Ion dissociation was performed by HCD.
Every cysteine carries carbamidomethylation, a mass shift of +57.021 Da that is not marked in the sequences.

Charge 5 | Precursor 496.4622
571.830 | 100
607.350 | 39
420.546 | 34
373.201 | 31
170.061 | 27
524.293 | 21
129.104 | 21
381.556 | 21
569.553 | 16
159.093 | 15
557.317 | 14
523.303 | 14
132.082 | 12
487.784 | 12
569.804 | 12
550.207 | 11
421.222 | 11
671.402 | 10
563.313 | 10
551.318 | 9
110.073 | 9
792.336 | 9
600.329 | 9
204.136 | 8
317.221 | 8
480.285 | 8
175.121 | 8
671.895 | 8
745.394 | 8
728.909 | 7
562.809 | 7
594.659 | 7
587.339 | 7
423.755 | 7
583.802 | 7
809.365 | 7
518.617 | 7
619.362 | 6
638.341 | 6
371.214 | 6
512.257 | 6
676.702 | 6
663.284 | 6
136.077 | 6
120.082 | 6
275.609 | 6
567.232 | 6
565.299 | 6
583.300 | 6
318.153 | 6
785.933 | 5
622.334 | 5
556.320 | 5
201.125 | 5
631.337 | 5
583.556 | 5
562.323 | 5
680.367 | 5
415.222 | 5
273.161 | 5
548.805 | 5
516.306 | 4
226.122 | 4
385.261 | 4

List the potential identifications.
WQHDLEVNDKAPAQARPTVFR
Probability: 0.99

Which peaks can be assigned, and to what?
571.830  y10 2+
607.350  y11 2+
524.293  y14 3+
381.556  y10 3+
159.093  immonium W
557.317  y15 3+
523.303  y9 2+
487.784  y8 2+
550.207  b4-NH3
671.402  y12 2+
563.313  y10-NH3 2+
110.073  immonium H
792.336  b6-NH3
600.329  y16 3+
175.121  y1
728.909  y13 2+
423.755  y7 2+
809.365  b6
619.362  y5
120.082  immonium F
275.609  b4-NH3 2+
567.232  b4
785.933  y14 2+
201.125  internal TV